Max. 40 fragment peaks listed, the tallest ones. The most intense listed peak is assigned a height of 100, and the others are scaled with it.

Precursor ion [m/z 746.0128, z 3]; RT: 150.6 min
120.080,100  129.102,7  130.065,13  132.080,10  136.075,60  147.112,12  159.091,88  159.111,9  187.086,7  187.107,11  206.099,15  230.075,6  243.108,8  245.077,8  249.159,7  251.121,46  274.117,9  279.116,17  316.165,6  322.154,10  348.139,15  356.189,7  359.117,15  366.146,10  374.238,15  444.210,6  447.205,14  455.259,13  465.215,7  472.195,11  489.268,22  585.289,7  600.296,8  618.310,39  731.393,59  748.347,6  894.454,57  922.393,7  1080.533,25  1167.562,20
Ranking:
#1 MFSVVDENFSWYLEDNIK	near certain, 99%
PTMs: none | Molecular formula: C103H146N22O32S | Precursor mass error: -1.3 ppm | Explained intensity: 84% | Bonds covered: 12 of 17 | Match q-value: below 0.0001 | Observed mass: 2235.017 Da | Cleavage: one end was not made by the enzyme | Stretches of unproven order: M1-F2, V5-N8, N16-I17
Ions assigned: 120.080 = imm F, 159.091 = imm W, 136.075 = imm Y, 731.393 = y(6)+, 894.454 = y(7)+, 251.121 = a(2)+, 618.310 = y(5)+, 1080.533 = y(8)+, 489.268 = y(4)+, 1167.562 = y(9)+, 279.116 = b(2)+, 359.117 = internal-DEN, 348.139 = b(3)-H2O+, 374.238 = y(3)+, 447.205 = b(4)-H2O+, 147.112 = y(1)+, 187.107 = internal-SV, 366.146 = b(3)+, 274.117 = internal-SW, 159.111 = internal-SV-CO, 600.296 = y(5)-H2O+, 245.077 = internal-DE, 129.102 = y(1)-H2O+, 922.393 = b(8)+, 465.215 = b(4)+, 230.075 = internal-DN

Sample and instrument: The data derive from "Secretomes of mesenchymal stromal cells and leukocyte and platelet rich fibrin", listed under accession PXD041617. Sample species: Homo sapiens. The study compares the secreted proteome of human bone marrow mesenchymal stromal cells with that of leukocyte- and platelet-rich fibrin, an established growth-factor therapy, in the context of wound healing and regeneration. Conditioned media from three donors per group were analysed by label-free quantitative proteomics, with an additional pooled sample per group. Sample details: material: L-PRF conditioned medium; extract: conditioned medium, 3 kDa ultrafiltration. The sample was digested using trypsin. Fragmentation by HCD; spectra measured on LTQ Orbitrap Elite.